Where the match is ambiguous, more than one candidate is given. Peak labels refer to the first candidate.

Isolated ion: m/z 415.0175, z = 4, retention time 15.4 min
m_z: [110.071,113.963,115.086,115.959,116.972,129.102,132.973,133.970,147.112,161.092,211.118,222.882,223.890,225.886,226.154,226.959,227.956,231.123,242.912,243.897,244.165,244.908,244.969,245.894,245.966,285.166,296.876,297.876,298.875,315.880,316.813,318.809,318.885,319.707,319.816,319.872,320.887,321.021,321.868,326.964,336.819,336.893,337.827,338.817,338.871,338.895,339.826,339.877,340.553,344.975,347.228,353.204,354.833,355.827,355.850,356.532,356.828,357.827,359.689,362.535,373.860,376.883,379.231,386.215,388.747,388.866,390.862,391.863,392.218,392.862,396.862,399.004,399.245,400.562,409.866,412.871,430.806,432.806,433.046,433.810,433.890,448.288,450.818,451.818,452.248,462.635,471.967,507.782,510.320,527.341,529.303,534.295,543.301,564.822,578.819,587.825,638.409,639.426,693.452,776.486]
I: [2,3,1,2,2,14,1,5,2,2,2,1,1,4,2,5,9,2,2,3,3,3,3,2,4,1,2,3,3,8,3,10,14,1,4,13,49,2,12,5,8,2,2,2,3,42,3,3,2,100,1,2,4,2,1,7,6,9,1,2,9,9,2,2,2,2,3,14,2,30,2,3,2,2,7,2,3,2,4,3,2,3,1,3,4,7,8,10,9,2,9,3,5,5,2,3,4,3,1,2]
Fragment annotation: 147.112 (y(1)) | 244.165 (y(2)) | 340.553 (y(9)(3+)) | 285.166 (b(3)) | 638.409 (b(6)) | 319.707 (b(6)(2+)) | 448.288 (b(12)(3+)) | 471.967 (b(13)(3+)) | 129.102 (y(1)-H2O) | 226.154 (y(2)-H2O) | 211.118 (b(2)-NH3) | 379.231 (b(7)-H2O(2+)) | 110.071 (imm H)
Interpretation: ARGPKKHLKRVAAPK
ID confidence: 90%
Calculated mass: 1656.0424 Da; Mass error: -0.9 ppm; Intensity explained: 8%; Cleavages seen: 5 of 14; Observed mass: 1656.041 Da; Order not fixed by the main ion series: A1-G3, P4-K6, H7-A12

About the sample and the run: The material is from Homo sapiens. Conditions of this sample: material: tumor tissue; clinical group: clear cell renal cell carcinoma; extract: HLA class II peptides (Tü39 and L243 immunoprecipitation). Keep in mind that nobody digested this sample with a protease before measuring it. Spectra from LTQ Orbitrap, fragmentation method HCD.